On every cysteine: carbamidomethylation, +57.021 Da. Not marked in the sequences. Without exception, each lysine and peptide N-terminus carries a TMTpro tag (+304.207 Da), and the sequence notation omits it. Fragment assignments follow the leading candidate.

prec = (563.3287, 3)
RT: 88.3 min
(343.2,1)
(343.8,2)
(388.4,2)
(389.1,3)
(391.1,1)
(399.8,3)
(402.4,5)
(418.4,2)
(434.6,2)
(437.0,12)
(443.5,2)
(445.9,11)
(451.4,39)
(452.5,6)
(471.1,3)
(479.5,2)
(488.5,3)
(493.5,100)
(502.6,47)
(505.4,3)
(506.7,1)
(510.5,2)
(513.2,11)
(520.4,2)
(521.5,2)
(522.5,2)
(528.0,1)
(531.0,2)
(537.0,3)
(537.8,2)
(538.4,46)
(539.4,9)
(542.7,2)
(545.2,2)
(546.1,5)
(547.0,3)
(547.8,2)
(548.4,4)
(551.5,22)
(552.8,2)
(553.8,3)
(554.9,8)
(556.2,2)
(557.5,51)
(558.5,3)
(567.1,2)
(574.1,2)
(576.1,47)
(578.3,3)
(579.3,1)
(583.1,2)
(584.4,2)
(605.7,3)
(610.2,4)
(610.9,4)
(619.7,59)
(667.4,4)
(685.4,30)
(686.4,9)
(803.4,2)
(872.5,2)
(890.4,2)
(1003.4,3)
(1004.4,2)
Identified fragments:
- y1 +K, 451.4
- y2 +S, 538.4
- y3 +F, 685.4
- y4^2 +L, 399.8
- b2 +LC, 578.3
- b4^2 +PQ, 402.4
- b5 +S, 890.4
- b5^2, 445.9
- b6 +L, 1003.4
- b6^2, 502.6
- b7^2 +F, 576.1
- b8^2 +S, 619.7
- y3-H2O, 667.4
- b5-H2O^2, 437.0
- b6-H2O^2, 493.5
- parent-H2O^3, 557.5
- y1 isotope, 452.5
- y2 isotope, 539.4
- b2 isotope, 579.3
- y3 isotope, 686.4
- b6 isotope, 1004.4
Proposed peptides: {"LCPQSLFSK": "very strong, 99%"}
PTMs: only the fixed ones
Mass error: +1.1 ppm
Bond coverage: 6 of 8
From protein: Midasin (MDN1, Q9NU22)
Location: 1331-1339
Organism: Homo sapiens
Neutral mass: 1686.964 Da
Stretches of unproven order: L1-C2, P3-Q4

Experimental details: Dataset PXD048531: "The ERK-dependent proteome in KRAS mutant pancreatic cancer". Material from Homo sapiens was analysed. Sample details: material: cultured cells; health: pancreatic ductal adenocarcinoma (KRAS mutant); extract: total peptides (global proteome); multiplexed conditions: SCH772984 1 uM vs vehicle (DMSO), 1 h and 24 h; fraction: 8. Protein cleavage by trypsin. Peptides were fragmented with CID and the spectra were recorded on Orbitrap Fusion Lumos. MS2 resolution: low (0.5 m/z tolerance).